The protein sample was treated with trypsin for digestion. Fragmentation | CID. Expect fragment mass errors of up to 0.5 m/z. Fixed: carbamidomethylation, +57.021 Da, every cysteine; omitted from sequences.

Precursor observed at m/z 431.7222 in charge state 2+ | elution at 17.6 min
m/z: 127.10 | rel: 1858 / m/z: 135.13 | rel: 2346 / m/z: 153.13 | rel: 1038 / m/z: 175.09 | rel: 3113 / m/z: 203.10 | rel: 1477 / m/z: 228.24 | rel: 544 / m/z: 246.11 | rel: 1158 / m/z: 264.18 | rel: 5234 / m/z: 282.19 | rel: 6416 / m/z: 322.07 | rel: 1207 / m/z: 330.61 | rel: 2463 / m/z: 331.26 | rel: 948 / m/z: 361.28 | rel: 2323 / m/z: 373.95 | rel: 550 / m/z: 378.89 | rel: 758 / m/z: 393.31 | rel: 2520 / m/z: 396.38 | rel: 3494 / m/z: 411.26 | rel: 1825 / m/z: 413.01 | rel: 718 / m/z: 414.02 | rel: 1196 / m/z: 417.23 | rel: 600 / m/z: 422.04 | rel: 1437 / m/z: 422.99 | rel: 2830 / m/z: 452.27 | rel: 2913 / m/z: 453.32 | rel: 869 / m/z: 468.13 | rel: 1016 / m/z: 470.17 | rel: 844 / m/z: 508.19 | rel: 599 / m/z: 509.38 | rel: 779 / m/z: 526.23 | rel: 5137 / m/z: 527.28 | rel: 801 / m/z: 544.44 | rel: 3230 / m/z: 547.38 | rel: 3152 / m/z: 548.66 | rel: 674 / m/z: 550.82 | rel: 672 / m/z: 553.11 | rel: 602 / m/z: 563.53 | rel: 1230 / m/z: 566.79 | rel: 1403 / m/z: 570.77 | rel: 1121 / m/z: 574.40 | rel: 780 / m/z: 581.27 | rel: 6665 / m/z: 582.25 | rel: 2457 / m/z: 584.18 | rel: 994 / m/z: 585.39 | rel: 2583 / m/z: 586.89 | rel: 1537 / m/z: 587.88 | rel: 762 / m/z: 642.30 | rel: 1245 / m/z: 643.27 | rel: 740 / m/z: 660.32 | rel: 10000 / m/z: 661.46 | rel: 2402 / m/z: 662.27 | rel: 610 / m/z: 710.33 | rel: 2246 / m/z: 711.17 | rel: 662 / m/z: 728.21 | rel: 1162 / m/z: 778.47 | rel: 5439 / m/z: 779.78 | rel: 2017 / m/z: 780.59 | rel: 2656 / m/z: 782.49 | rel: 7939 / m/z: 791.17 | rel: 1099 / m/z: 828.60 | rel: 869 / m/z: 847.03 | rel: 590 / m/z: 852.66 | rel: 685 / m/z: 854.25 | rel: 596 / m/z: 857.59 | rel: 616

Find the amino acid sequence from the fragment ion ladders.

From precursor m/z 431.7222 and charge 2+, the neutral mass comes to 861.430 Da.

The y ions, taken from the C-terminus, build up from water plus a proton (19.018):
y ion 153.13: +134.11 = an unassigned stretch
y ion 282.19: +129.06 = E
y ion 411.26: +129.07 = E
y ion 526.23: +114.97 = D
y ion 660.32: +134.09 = an unassigned stretch
Difference between MH+ and the last y ion: 202.12 = a gap that may be A + M, or D + S, or T + T (this step gives no order)

b series, reading in from the N-terminus, initial value a proton (1.007):
b2 203.10: +202.09 = a gap that may be A + M, or D + S, or T + T (this step gives no order)
b ion 452.27: +249.17 = an unassigned stretch
b ion 581.27: +129.00 = E
b ion 710.33: +129.06 = E
End of the b ladder to MH+ - H2O: 134.10 = an unassigned stretch

These steps get as far as <gap 202.09><gap 134.09>DEE<gap 134.11>, leaving the gaps open.

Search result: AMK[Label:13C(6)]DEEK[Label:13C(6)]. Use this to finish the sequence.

- AM: calculated 202.078, observed 202.09
- K[Label:13C(6)]: calculated 134.115, observed 134.09
- K[Label:13C(6)]: calculated 134.115, observed 134.11
Whole peptide: calculated 861.430 Da, measured 861.430.

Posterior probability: 0.99
Fragment matches: 153.13 [y(1)], 282.19 [y(2)], 411.26 [y(3)], 526.23 [y(4)], 660.32 [y(5)], 396.38 [y(6)++], 203.10 [b(2)], 452.27 [b(4)], 581.27 [b(5)], 710.33 [b(6)], 135.13 [y(1)-H2O], 508.19 [y(4)-H2O], 175.09 [a(2)], 422.99 [precursor-H2O++], 453.32 [b(4) iso1], 527.28 [y(4) iso1], 582.25 [b(5) iso1], 661.46 [y(5) iso1], 711.17 [b(6) iso1]